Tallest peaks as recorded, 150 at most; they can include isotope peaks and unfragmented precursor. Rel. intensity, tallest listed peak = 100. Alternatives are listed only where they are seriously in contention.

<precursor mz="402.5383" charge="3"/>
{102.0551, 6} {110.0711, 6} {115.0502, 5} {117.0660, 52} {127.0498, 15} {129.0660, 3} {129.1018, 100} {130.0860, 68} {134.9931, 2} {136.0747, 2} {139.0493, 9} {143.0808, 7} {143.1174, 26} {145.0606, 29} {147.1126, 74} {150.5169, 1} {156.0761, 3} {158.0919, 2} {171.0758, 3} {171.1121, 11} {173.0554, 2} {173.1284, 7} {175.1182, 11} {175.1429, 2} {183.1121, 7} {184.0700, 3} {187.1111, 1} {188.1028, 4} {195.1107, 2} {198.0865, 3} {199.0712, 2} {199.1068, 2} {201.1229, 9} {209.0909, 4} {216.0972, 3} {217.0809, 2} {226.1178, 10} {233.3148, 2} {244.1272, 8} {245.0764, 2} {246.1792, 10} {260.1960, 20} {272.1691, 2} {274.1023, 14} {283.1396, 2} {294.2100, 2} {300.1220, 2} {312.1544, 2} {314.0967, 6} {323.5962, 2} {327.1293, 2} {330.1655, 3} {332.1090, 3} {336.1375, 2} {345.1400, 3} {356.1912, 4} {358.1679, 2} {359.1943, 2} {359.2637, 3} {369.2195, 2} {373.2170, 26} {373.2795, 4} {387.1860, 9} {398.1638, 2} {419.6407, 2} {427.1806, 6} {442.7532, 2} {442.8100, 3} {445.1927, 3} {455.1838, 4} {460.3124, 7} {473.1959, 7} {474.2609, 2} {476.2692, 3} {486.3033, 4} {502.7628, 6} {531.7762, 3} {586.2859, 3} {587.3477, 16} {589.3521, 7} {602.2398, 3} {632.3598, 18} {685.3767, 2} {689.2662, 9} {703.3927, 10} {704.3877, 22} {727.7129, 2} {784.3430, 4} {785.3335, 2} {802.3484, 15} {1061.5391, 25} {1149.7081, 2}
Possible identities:
- GSGGDKDESLIK (0.99)
PTMs: none
Calculated mass: 1204.5935 Da
Precursor error: -0.4 ppm
Matched intensity: 61%
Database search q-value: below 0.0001
From protein: Phosphate acetyltransferase (HMPREF9195_00377, A0AA87NUD3)
Ion assignments: {"102.0551": "imm E", "115.0502": "int GG", "117.0660": "a2", "127.0498": "b2-H2O", "129.1018": "y1-H2O", "130.0860": "y1-NH3", "145.0606": "b2", "147.1126": "y1", "173.0554": "int GD", "173.1284": "int SL-CO", "183.1121": "int SL-H2O", "184.0700": "b3-H2O", "199.0712": "int ES-H2O", "201.1229": "int SL", "217.0809": "int ES", "244.1272": "int DK", "245.0764": "int DE", "260.1960": "y2", "300.1220": "b7-H2O^2", "312.1544": "int ESL-H2O", "314.0967": "int DES-H2O", "330.1655": "int ESL", "332.1090": "int DES", "373.2795": "y3", "445.1927": "int DESL", "460.3124": "y4", "474.2609": "y8^2", "502.7628": "y9^2", "589.3521": "y5", "704.3877": "y6", "1061.5391": "y10"}

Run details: Enzyme used for proteolysis: trypsin. Tandem mass spectra were obtained on Q Exactive.